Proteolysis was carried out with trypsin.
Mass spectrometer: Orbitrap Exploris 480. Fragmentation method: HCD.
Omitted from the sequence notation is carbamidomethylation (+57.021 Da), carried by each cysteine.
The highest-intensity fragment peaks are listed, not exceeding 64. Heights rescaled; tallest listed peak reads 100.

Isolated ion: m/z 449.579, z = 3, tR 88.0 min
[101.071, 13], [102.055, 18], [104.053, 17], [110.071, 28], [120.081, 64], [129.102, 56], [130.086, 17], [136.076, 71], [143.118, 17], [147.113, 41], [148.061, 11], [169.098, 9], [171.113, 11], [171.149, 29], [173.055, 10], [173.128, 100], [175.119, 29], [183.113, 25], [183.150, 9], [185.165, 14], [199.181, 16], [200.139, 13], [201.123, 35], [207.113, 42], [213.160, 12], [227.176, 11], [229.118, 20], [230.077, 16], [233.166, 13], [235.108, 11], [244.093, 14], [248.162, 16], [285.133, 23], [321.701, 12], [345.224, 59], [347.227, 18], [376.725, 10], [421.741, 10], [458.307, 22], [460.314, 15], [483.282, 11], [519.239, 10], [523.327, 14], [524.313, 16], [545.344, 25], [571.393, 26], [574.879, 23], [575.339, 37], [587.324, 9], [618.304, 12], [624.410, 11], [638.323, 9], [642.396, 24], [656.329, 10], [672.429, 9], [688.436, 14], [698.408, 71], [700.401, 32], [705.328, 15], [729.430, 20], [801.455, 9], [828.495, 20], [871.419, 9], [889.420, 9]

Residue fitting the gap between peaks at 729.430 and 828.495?
A difference of 99.065 is observed; it matches valine (V), residue mass 99.068.

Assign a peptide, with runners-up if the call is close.
AYFHVSPSIGIR
P(correct): 99%
Alternatives: nothing close

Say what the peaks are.
110.071 [imm. H], 120.081 [imm. F], 136.076 [imm. Y], 175.119 [y1], 207.113 [a2], 235.108 [b2], 321.701 [y6^2+], 345.224 [y3], 458.307 [y4], 483.282 [y9^2+], 519.239 [b4], 545.344 [y5], 618.304 [b5], 642.396 [y6], 705.328 [b6], 729.430 [y7], 828.495 [y8], 871.419 [b8-H2O], 889.420 [b8]

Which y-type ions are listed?
y1, y3, y4, y5, y6, y7, y8 and y9.

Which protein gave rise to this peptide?
Cell surface protein (DWX27_23740, A0AAQ0LIL2, Bacteroides intestinalis), residues 232 to 243 (shared; other genes: 1).